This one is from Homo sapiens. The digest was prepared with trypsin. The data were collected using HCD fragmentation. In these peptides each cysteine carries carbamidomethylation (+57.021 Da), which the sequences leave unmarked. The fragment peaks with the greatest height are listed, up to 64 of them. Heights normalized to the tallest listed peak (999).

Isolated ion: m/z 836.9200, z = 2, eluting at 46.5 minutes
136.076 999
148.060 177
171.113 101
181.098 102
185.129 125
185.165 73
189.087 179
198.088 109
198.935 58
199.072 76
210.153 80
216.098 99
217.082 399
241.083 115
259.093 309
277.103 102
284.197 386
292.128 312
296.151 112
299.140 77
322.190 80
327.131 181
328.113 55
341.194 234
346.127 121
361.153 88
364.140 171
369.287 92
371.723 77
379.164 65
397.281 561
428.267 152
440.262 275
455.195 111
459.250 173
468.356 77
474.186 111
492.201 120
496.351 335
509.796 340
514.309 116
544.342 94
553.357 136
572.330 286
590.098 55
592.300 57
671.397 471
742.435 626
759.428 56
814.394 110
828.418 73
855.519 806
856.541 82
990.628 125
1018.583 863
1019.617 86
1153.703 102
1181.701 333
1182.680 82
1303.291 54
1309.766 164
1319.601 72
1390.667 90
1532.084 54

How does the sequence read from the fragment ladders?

In neutral form, the 2+ precursor at m/z 836.9200 has a mass of 1671.825 Da.

With water plus a proton (19.018) as the starting point, the y ladder from the C-terminus reads:
y1 148.060: +129.042 = E
y2 277.103: +129.043 = E
y3 364.140: +87.037 = S
y4 492.201: +128.061 = Q
MH+ minus the last y ion: 1180.63 = unidentified residues

b-ion series, N-terminus onward, starting at 1.007 (a proton):
b2 185.129: +184.122 = perhaps A + L/I (order unknown)
b3 322.190: +137.061 = H
b4 459.250: +137.060 = H
b5 572.330: +113.080 = L/I
b6 671.397: +99.067 = V
b7 742.435: +71.038 = A
b8 855.519: +113.084 = L/I
b9 1018.583: +163.064 = Y

Joining the ladders at b 1018.583 and y 492.201: 163.06 = Y

These singly charged ions give only part of the sequence: {184.122}HHLVALYYQSEE. Any L could be I.

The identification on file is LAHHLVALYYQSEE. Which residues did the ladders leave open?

184.122 Da is LA, whose residues add up to 184.121.
Calculated mass 1671.826 Da; observed 1671.825 Da.

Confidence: near certain
Peak labels: 148.060: y1 +E, 277.103: y2 +E, 364.140: y3 +S, 492.201: y4 +Q, 185.129: b2 +LA, 322.190: b3 +H, 459.250: b4 +H, 572.330: b5 +L, 671.397: b6 +V, 742.435: b7 +A, 371.723: b7^2, 855.519: b8 +L, 428.267: b8^2, 1018.583: b9 +Y, 509.796: b9^2, 259.093: y2-H2O, 346.127: y3-H2O, 474.186: y4-H2O, 544.342: a5, 828.418: prec-NH3^2, 171.113: int VA, 189.087: int SE-CO, 198.088: int QS-H2O, 199.072: int SE-H2O, 216.098: int QS, 217.082: int SE, 284.197: int LVA, 292.128: int YQ, 299.140: int YY-CO, 327.131: int YY, 361.153: int YQS-H2O, 379.164: int YQS, 397.281: int LVAL, 455.195: int YYQ, 136.076: Imm-Y